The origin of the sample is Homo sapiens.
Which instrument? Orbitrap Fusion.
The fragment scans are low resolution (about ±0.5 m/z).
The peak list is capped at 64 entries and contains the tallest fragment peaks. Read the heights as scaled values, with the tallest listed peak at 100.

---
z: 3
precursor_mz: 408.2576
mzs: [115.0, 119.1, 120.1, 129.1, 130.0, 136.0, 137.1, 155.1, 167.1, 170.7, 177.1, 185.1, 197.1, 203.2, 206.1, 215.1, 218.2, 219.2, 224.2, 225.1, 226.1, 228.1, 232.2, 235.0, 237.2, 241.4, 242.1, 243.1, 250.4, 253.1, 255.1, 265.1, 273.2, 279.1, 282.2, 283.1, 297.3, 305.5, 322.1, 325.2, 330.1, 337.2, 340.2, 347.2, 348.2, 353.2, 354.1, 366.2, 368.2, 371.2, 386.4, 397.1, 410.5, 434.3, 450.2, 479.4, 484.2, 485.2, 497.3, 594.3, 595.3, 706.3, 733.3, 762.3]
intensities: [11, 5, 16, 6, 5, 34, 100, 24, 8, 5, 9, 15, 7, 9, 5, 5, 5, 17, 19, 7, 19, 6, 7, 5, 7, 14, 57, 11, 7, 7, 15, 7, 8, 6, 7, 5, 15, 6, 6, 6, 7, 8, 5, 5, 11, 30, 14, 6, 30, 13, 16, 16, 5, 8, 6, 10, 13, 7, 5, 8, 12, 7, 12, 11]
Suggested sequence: K[Label:13C(6)15N(2)]K[Label:13C(6)15N(2)]IPQQLESK[Label:13C(6)15N(2)] (0.99)
PTMs: a heavy SILAC label on K1, a heavy SILAC label on K2 and a heavy SILAC label on K10
Monoisotopic mass: 1221.7507 Da
Precursor mass error: +0.2 ppm
Matched intensity: 43%
Backbone bonds with an ion: 5 of 9
Taxon: Homo sapiens
Neutral mass: 1221.751 Da
Order not shown by the fragments: P4-Q6, L7-E8
Peak identities:
* 155.1 = y1
* 242.1 = y2
* 484.2 = y4
* 273.2 = b2
* 386.4 = b3
* 224.2 = y2-H2O
* 353.2 = y3-H2O
* 595.3 = y5-NH3
* 255.1 = b2-H2O
* 368.2 = b3-H2O
* 297.3 = b5-H2O²⁺
* 137.1 = y1-H2O or b2²⁺
* 594.3 = y5-H2O or b5-NH3